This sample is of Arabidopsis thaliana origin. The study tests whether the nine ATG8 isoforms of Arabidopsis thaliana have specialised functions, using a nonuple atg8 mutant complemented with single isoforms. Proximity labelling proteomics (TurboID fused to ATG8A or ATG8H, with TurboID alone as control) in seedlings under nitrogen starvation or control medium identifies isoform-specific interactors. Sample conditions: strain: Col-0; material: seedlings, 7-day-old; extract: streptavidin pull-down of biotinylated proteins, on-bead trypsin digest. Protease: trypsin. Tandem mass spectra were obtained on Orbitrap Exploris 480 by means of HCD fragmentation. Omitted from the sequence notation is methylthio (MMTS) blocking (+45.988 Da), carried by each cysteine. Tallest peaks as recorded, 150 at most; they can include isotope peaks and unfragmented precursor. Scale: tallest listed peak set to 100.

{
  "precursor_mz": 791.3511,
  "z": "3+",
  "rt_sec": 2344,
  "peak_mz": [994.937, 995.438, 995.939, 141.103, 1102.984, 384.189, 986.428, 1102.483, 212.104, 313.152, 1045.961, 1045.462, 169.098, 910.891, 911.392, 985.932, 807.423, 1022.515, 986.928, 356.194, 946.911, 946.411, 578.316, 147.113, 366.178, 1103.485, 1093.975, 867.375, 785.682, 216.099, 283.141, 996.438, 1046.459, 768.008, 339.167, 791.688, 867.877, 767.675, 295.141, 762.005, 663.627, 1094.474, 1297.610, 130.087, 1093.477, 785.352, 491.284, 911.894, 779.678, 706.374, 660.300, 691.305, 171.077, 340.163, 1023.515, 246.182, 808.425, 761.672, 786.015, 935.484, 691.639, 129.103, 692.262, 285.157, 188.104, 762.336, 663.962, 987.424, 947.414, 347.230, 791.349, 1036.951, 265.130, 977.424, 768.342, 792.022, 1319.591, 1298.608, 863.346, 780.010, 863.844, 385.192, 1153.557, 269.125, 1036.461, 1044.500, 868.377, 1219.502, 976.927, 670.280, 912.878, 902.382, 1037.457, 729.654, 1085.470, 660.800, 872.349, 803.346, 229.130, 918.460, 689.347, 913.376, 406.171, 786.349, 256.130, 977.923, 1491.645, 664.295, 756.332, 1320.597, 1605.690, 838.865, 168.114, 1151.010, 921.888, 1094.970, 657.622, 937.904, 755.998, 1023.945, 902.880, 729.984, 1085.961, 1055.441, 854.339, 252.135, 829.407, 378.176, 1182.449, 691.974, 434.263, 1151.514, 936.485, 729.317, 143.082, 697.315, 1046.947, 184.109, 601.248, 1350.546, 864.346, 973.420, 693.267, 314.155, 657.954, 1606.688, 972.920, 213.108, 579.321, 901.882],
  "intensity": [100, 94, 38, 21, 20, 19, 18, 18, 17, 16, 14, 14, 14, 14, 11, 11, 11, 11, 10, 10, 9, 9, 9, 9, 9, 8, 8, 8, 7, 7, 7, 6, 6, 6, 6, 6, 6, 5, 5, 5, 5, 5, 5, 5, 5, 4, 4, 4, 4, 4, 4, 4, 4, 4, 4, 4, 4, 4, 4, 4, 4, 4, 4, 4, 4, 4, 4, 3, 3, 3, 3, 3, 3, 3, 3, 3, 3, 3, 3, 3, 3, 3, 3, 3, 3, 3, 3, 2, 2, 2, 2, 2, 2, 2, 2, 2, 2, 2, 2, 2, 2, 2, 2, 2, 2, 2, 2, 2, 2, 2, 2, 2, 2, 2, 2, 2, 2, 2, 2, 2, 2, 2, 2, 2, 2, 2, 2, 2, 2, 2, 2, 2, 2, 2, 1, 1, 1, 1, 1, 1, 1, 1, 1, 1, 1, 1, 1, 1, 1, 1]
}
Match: APNTPASGANGDGSMSQTQSGSTVK + a sodium ion in place of a proton (+21.982 Da) (site open) (confidence 0.90)
Species: Achromobacter lyticus
Matched peaks: 147.11 is y1, 246.18 is y2, 347.23 is y3, 434.26 is y4, 491.28 is y5, 578.32 is y6, 706.37 is y7, 807.42 is y8, 935.48 is y9, 1022.52 is y10, 1153.56 is y11, 1297.61 is y13, 1491.65 is y15, 1605.69 is y16, 803.35 is y16 2+, 838.87 is y17 2+, 867.38 is y18 2+, 910.89 is y19 2+, 946.41 is y20 2+, 994.94 is y21 2+, 1045.46 is y22 2+, 697.32 is y22 3+, 1102.48 is y23 2+, 1151.01 is y24 2+, 767.68 is y24 3+, 169.10 is b2, 283.14 is b3, 384.19 is b4, 1219.50 is b14, 1350.55 is b15, 129.10 is y1-H2O, 130.09 is y1-NH3, 689.35 is y7-NH3, 918.46 is y9-NH3, 901.88 is y19-H2O 2+, 902.38 is y19-NH3 2+, 985.93 is y21-H2O 2+, 986.43 is y21-NH3 2+, 1036.46 is y22-H2O 2+, 1093.48 is y23-H2O 2+, 1093.98 is y23-NH3 2+, 265.13 is b3-H2O, 366.18 is b4-H2O, 141.10 is a2, 356.19 is a4, 785.35 is precursor-H2O 3+, 785.68 is precursor-NH3 3+, 791.35 is precursor 3+, 184.11 is int. PN-CO, 188.10 is int. NT-CO, 212.10 is int. PN, 216.10 is int. NT, 256.13 is int. PAS, 295.14 is int. PNT-H2O, 313.15 is int. PNT, 213.11 is int. PN M+1, 314.16 is int. PNT M+1, 385.19 is b4 M+1, 579.32 is y6 M+1, 768.01 is y24 3+ M+1, 768.34 is y24 3+ M+2, 786.02 is precursor-NH3 3+ M+1, 786.35 is precursor-NH3 3+ M+2, 791.69 is precursor 3+ M+1, 792.02 is precursor 3+ M+2, 808.43 is y8 M+1, 867.88 is y18 2+ M+1, 868.38 is y18 2+ M+2, 902.88 is y19-NH3 2+ M+1, 911.39 is y19 2+ M+1, 911.89 is y19 2+ M+2, 936.49 is y9 M+1, 946.91 is y20 2+ M+1, 947.41 is y20 2+ M+2, 986.93 is y21-NH3 2+ M+1, 987.42 is y21-NH3 2+ M+2, 995.44 is y21 2+ M+1, 995.94 is y21 2+ M+2, 996.44 is y21 2+ M+3, 1023.52 is y10 M+1, 1045.96 is y22 2+ M+1, 1046.46 is y22 2+ M+2, 1094.47 is y23-NH3 2+ M+1, 1094.97 is y23-NH3 2+ M+2, 1102.98 is y23 2+ M+1, 1103.49 is y23 2+ M+2, 1151.51 is y24 2+ M+1, 1298.61 is y13 M+1, 1606.69 is y16 M+1